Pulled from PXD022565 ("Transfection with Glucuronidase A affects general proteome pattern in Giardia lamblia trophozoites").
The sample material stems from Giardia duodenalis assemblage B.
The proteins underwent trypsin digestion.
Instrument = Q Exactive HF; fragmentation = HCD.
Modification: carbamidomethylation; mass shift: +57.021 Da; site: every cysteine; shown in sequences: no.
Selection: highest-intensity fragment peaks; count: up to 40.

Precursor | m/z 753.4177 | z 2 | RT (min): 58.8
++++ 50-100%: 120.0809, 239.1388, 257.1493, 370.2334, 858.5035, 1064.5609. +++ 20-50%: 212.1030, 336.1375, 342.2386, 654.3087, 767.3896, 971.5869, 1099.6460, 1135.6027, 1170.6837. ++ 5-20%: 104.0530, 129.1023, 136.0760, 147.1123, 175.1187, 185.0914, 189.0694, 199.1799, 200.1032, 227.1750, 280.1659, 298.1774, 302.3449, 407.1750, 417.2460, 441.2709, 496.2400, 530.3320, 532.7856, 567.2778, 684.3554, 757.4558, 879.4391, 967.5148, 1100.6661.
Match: MGFAQITNLLLER, 90%
Modifications: none | Theoretical neutral mass: 1504.8072 Da | Error: +9.1 ppm | Backbone bonds with an ion: 9 of 12 | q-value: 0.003 | Precursor neutral mass: 1504.821 Da | Order not shown by the fragments: M1-G2, N8-L9, L11-E12
Peak annotations: 104.0530: immonium M; 120.0809: immonium F; 175.1187: y1; 189.0694: b2; 199.1799: int(LL-CO); 200.1032: int(AQ); 227.1750: int(LL); 336.1375: b3; 407.1750: b4; 417.2460: y3; 530.3320: y4; 757.4558: y6; 858.5035: y7; 971.5869: y8; 1099.6460: y9; 1170.6837: y10